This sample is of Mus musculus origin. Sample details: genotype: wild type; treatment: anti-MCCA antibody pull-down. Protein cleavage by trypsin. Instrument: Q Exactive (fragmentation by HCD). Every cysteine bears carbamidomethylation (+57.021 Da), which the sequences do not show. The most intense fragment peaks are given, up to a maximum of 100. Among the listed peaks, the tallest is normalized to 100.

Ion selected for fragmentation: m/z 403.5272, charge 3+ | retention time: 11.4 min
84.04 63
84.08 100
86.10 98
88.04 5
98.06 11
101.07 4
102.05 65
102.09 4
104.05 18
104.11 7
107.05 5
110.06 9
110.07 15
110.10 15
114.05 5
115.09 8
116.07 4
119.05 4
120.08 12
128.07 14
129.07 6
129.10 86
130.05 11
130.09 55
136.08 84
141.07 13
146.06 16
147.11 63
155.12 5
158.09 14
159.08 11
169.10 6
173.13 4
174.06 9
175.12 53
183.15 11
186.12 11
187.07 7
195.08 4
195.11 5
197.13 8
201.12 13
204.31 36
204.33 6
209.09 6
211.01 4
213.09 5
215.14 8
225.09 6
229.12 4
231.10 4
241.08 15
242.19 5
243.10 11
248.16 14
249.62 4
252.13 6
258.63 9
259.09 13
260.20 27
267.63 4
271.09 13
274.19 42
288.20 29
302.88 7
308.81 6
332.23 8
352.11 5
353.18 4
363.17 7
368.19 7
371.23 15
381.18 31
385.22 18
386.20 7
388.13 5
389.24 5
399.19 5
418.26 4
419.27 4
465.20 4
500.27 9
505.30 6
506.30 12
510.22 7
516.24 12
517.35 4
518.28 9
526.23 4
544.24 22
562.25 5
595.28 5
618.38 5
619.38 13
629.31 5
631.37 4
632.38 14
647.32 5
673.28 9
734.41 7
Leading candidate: (+26)-EDKYEEEIK
How sure: moderate
Neutral mass: 1207.560 Da
Interpreted peaks: Imm-E-18 at 84.04 | Imm-K-17 at 84.08 | Imm-L/I at 86.10 | Imm-D at 88.04 | Imm-E at 102.05 | a1 at 128.07 | y1-18 at 129.10 | y1-17 at 130.09 | Imm-Y at 136.08 | y1 at 147.11 | y2-18 at 242.19 | a2 at 243.10 | y2 at 260.20 | b2 at 271.09 | y3-18 at 371.23 | b3-18 at 381.18 | EEE internal at 388.13 | y3 at 389.24 | b3 at 399.19 | y4-18 at 500.27 | y4 at 518.28 | b4-18 at 544.24 | b4 at 562.25 | y5-18 at 629.31 | y5 at 647.32 | b5-18 at 673.28